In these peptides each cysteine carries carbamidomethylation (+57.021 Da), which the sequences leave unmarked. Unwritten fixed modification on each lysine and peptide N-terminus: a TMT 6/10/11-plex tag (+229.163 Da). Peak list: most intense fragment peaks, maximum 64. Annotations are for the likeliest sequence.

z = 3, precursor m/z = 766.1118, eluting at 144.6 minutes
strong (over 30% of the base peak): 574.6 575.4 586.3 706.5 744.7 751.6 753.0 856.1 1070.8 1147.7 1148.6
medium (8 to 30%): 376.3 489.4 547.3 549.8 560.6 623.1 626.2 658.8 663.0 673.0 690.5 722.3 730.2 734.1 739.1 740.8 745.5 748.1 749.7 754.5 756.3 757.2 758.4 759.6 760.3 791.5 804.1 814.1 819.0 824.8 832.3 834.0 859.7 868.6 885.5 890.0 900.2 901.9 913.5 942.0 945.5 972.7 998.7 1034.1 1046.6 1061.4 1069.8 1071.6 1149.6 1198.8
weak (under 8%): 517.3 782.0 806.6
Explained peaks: y14++ = 856.1; y11++ = 706.5; b4 = 586.3; b7 = 885.5; y1 = 376.3; y17++ = 998.7; y9 = 1198.8; y5 = 758.4; y16++ = 942.0; b9++ = 549.8; y15++ = 913.5; precursor-H2O+++ = 760.3; b11++ = 663.0; y2 = 489.4; b6 = 756.3; y7 = 972.7; y13++ = 806.6
Interpretation: AIGDVAEGRPELTPTAIK
ID confidence: high
Alternatives: none
Mods: only the fixed ones; Formula: C96[13C]8H176N24[15N]2O31; Error: -3.0 ppm; Backbone bonds with an ion: 12 of 17; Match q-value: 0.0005; Species: Rattus norvegicus; Precursor neutral mass: 2295.314 Da; Residues whose order the peaks leave open: G8-R9, P10-E11, L12-T13, P14-A16

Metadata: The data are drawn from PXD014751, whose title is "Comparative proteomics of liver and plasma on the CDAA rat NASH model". The material is from Rattus norvegicus. Conditions of this sample: strain: Han Wistar (RjHan:WI); time: 12 weeks on diet; diet: CDAA and CSAA animals mixed in one TMT plex. Proteins were cut into peptides with trypsin. Precursors were fragmented using CID; instrument: Orbitrap Fusion Lumos. Low-resolution MS/MS; allow 0.5 m/z on fragment masses.